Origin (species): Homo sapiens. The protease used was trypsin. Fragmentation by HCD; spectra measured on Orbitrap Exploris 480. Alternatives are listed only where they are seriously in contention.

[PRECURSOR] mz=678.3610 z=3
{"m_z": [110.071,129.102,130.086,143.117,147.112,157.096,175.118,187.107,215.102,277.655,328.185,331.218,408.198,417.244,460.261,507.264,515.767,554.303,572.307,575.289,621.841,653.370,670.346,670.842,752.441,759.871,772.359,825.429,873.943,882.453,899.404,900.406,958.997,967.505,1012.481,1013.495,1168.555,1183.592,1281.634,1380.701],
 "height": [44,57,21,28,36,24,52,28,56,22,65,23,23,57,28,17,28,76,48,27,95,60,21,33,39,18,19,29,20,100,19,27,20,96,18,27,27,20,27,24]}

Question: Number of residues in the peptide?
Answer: Residue count: 19.

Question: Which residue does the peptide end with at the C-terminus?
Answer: Lysine, symbol K.

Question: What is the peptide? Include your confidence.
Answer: VGINTDRPDEALVVHGNVK - 99%

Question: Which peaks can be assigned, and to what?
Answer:
ion	m/z
y1+	147.11
y4+	417.24
y5+	554.30
y5++	277.66
y6+	653.37
y7+	752.44
y15++	825.43
y16++	882.45
y18++	967.51
b2+	157.10
b11+	1168.56
b12+	1281.63
b13+	1380.70
y1-NH3+	130.09
y16-NH3++	873.94
y18-NH3++	959.00
a2+	129.10
internal VHGN	408.20
H immonium	110.07
Apparently also in the isolation window: DVLLQVDDERR, 2+, precursor 679.36. Ions: y1+ 175.12, b2+ 215.10, b3+ 328.19, y2+ 331.22, y3+ 460.26, y4+ 575.29, b10+ 1183.59